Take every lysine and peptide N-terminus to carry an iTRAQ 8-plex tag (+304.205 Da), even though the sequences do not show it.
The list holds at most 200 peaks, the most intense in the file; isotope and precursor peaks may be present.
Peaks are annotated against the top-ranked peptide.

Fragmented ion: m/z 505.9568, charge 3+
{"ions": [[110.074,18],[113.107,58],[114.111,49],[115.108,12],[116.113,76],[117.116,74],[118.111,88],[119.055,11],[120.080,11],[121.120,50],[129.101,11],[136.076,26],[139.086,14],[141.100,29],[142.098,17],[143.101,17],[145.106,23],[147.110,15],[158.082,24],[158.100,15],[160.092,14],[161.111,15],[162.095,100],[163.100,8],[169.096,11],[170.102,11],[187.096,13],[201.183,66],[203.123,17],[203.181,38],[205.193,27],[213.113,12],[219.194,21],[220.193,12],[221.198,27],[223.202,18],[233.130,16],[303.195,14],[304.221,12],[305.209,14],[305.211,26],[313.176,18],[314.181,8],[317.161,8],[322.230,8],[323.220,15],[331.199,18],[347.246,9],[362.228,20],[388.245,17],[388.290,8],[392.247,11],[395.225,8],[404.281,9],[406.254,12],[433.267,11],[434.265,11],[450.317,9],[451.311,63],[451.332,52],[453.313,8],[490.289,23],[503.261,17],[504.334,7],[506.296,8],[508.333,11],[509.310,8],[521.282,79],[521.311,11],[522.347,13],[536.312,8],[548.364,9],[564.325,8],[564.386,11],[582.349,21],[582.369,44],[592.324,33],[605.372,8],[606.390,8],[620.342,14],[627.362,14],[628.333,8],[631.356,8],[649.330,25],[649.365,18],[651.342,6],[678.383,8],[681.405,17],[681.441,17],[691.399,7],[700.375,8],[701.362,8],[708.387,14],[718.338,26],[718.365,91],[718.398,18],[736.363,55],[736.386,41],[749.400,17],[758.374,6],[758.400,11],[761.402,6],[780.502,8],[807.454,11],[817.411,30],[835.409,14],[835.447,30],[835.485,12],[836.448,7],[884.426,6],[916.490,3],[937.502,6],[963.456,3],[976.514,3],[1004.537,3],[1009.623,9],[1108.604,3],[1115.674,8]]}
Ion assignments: 113.107 reporter, 114.111 reporter, 115.108 reporter, 116.113 reporter, 117.116 reporter, 118.111 reporter, 121.120 reporter, 305.211 intact tag, 406.254 b1, 434.265 y5++, 451.311 y1, 503.261 b2-H2O, 521.282 b2, 564.325 a3, 582.349 y2, 592.324 b3, 631.356 b4-H2O, 649.330 b4, 681.441 y3, 708.387 a5, 718.365 b5-H2O, 736.386 b5, 780.502 y4, 807.454 a6, 817.411 b6-H2O, 835.447 b6, 836.448 b6 M+1, 916.490 b7-H2O
Best match: TDAGSVVMK [confident, 99%]
Mods: only the fixed ones | Elemental formula: C51[13C]14H114N16[15N]2O20S | Calculated monoisotopic mass: 1514.8588 Da | Matched intensity: 41% | Backbone bonds with an ion: 8 of 8 | From protein: Uncharacterized protein (TEU_10050, A0A097QW22) | Taxon: Thermococcus eurythermalis | Order not shown by the fragments: none

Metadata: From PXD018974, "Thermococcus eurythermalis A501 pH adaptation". The sample under study is from Thermococcus eurythermalis. The proteome of the piezophilic hyperthermophilic archaeon Thermococcus eurythermalis A501 was profiled to study cross-stress adaptation. This dataset covers pH adaptation: cells grown at low pH (pH 4) or high pH (pH 9), compared with optimal conditions (85°C, pH 7, 2.3% NaCl), with four replicate cultures per condition quantified by 8-plex iTRAQ. Sample conditions: strain: A501; material: cells; medium: Thermococcales rich medium; time: mid-exponential phase; mixed conditions: pH 4, pH 7 (control), pH 9; genome: CP008887-CP008888. Digestion was done with trypsin. Spectra from TripleTOF 5600.